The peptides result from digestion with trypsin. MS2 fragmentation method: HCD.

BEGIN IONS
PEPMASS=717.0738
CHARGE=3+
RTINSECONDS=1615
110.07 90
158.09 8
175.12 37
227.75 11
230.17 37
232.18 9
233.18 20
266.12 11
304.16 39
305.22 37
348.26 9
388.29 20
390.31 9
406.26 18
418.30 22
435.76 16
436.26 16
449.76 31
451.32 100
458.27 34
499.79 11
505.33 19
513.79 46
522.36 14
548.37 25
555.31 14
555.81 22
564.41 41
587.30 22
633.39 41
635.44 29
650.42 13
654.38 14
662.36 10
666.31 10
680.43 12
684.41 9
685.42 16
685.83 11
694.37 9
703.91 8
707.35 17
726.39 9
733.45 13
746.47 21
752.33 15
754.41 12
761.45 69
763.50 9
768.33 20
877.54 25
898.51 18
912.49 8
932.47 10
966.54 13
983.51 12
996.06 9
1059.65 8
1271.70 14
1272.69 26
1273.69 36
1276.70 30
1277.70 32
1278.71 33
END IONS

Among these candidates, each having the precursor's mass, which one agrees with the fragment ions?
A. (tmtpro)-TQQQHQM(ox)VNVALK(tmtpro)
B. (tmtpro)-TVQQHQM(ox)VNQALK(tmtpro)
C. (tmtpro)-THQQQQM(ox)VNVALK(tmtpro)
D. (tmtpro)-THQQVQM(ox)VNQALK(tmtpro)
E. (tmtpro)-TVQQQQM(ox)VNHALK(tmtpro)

The answer is (tmtpro)-TVQQHQM(ox)VNQALK(tmtpro), option B. Matched ions (b and y): 4 for A, 13 for B, 4 for C, 11 for D and 7 for E.

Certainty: very strong
Matched peaks: 110.07: H immonium; 266.12: internal-QH; 305.22: whole tag; 406.26: b1; 449.76: b5++; 451.32: y1; 505.33: b2; 513.79: b6++; 564.41: y2; 587.30: b7++; 633.39: b3; 635.44: y3; 733.45: a4; 746.47: y4-NH3; 761.45: b4; 763.50: y4; 877.54: y5; 898.51: b5; 1059.65: y7-CH4SO